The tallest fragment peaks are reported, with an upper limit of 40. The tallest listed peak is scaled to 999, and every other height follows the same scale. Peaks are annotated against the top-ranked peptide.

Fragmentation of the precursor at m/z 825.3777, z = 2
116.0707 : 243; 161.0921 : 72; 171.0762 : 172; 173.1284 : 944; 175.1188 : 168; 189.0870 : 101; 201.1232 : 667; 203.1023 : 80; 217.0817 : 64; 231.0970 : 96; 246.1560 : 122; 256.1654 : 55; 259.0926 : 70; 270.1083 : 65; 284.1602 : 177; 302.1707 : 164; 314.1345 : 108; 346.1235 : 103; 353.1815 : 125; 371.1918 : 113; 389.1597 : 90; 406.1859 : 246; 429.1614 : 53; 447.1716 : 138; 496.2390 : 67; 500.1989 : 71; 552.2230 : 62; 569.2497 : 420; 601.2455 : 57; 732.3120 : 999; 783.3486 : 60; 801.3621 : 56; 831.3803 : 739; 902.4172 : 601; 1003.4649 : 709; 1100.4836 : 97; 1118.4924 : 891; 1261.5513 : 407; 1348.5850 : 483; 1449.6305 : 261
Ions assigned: -
Sequence: unknown

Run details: Sample from Homo sapiens. Enzymatic digestion was performed using trypsin. Spectra were acquired by HCD fragmentation; the instrument was Q Exactive HF.